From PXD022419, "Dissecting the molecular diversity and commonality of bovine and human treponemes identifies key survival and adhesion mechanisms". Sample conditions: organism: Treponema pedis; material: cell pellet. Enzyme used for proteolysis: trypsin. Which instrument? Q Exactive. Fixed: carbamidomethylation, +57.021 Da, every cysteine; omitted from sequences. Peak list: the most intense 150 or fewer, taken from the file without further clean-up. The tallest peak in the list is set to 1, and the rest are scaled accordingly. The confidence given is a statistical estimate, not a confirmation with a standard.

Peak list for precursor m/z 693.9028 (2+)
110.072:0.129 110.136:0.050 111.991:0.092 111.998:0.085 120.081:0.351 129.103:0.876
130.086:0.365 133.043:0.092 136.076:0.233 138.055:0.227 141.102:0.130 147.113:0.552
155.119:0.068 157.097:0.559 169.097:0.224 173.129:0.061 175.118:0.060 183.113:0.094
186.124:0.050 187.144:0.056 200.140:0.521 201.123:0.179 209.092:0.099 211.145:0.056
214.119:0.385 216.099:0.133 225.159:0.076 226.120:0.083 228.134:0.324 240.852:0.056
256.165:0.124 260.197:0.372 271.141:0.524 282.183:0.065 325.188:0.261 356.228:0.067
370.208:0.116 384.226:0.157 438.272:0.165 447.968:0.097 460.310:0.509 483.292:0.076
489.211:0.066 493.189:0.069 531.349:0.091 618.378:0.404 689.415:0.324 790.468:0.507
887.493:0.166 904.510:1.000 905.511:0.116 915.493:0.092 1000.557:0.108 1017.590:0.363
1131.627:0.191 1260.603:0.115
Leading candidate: VGVNLNTASASLLK
Confidence: firm, 99%
Other possibilities: none
Chemical formula: C60H107N17O20
Precursor mass error: +2.3 ppm
Share of listed intensity explained: 75%
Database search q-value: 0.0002
Neutral mass: 1385.791 Da
Residues whose order the peaks leave open: V1-G2, S11-L12
Peak identities: 904.510 y9+, 129.103 a2+, 157.097 b2+, 147.113 y1+, 271.141 int(GVN), 200.140 int(NL-CO), 460.310 y4+, 790.468 y8+, 618.378 y6+, 214.119 int(VN), 260.197 y2+, 130.086 y1-NH3+, 1017.590 y10+, 228.134 int(NL), 689.415 y7+, 1131.627 y11+, 201.123 int(SL), 887.493 y9-NH3+, 384.226 int(GVNL), 216.099 int(NT), 256.165 b3+, 905.511 y9+ isotope, 370.208 b4+, 1000.557 y10-NH3+, 183.113 int(SL-H2O), 531.349 y5+, 483.292 b5+, 173.129 int(SL-CO), 186.124 int(VN-CO)